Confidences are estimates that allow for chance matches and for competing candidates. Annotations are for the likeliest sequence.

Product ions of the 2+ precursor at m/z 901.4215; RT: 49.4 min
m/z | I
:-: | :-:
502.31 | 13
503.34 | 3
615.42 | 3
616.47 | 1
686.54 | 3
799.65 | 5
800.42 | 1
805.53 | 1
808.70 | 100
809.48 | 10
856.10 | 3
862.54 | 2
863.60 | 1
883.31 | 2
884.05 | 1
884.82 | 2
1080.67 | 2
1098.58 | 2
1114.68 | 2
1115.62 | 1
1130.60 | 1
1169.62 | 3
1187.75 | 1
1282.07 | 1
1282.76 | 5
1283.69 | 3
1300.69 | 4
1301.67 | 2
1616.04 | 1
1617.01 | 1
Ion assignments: 808.70 = y15 2+, 502.31 = y4, 1282.76 = b13-H2O, 1300.69 = b13, 686.54 = y6, 503.34 = y4 isotope, 615.42 = y5, 1169.62 = b12-H2O, 1301.67 = b13 isotope, 1098.58 = b11-H2O, 616.47 = y5 isotope
Top hit: SVPDGSEDDTIALPEEK (prob. 90%)
Modifications: none
Elemental formula: C75H120N18O33
Precursor mass error: +1.1 ppm
Share of listed intensity explained: 76%
Bond coverage: 4 of 16
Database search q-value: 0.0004
Protein's organism: Butyrivibrio fibrisolvens
Precursor neutral mass: 1800.828 Da
Residues whose order the peaks leave open: S1-V2, P3-I11, P14-K17

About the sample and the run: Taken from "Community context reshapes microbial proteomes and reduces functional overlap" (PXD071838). Cleaved with trypsin. Peptides were fragmented with CID. Fragment masses are of low resolution, good to about 0.5 m/z.